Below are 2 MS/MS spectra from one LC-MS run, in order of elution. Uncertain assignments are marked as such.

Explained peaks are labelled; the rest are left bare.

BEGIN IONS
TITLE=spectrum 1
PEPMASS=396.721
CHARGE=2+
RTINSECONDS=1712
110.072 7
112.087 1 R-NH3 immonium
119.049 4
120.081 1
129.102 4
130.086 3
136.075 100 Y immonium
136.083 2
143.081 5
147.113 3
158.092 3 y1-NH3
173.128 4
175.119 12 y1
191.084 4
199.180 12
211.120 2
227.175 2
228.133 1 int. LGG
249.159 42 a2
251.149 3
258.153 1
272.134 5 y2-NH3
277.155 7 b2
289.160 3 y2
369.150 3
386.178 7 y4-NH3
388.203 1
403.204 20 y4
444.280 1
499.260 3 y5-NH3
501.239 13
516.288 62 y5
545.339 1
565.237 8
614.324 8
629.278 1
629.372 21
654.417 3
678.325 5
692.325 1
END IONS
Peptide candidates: {"LYLGGNR": "60%", "other": "40%"}

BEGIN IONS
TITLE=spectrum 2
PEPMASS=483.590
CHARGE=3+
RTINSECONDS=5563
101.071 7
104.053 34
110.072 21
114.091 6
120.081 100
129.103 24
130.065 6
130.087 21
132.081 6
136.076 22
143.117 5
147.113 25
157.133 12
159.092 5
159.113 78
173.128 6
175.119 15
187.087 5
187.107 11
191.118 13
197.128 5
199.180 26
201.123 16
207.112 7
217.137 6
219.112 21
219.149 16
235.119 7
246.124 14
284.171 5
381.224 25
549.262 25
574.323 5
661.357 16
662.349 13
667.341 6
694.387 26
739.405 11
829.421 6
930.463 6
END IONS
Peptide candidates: no confident match

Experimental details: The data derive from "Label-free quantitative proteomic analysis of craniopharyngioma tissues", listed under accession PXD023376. Derived from Homo sapiens. Proteolysis: trypsin. Precursors were fragmented using HCD; instrument: Q Exactive Plus.